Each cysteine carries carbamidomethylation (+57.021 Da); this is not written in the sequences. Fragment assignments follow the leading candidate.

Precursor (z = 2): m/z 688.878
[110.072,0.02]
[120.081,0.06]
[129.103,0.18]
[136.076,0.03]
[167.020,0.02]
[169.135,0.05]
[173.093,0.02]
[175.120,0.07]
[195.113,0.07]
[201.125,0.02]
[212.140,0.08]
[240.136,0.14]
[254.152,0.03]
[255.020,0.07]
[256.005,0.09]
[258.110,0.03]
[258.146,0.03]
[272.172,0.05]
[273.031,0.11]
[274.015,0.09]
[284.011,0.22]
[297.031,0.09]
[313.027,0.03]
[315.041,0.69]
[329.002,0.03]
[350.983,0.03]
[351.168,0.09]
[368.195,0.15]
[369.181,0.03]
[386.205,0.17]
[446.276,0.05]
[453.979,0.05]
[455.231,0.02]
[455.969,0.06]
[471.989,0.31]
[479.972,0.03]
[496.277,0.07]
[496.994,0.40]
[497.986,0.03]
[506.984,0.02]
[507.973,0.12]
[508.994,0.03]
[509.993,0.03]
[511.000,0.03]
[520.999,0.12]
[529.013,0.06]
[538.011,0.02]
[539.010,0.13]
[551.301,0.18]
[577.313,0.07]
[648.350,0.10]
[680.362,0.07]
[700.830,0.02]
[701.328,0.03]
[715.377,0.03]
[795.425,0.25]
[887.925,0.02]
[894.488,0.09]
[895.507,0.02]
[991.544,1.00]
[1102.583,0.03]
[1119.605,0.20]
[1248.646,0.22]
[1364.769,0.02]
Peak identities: {"175.12": "y1 +R", "446.28": "y4 +TGL", "577.31": "y5 +M", "648.35": "y6 +A", "795.43": "y7 +F", "894.49": "y8 +V", "991.54": "y9 +P", "496.28": "y9++", "1119.61": "y10 +Q", "1248.65": "y11 +E", "258.15": "b2 +KE", "386.21": "b3 +Q", "1102.58": "y10-NH3", "551.30": "y10-H2O++", "240.14": "b2-H2O", "368.20": "b3-H2O", "369.18": "b3-NH3", "680.36": "parent-NH3++", "258.11": "internal EQ", "120.08": "Imm-F"}
Top candidate: KEQPVFAMTGLR
Assignment confidence: 0.99
Also possible: none found
Modified residues: none
Theoretical neutral mass: 1375.7282 Da
Explained intensity: 45%
Measured neutral mass: 1375.741 Da
Stretches of unproven order: T9-L11

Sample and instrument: Organism(s): Homo sapiens. Method used for fragmentation: HCD.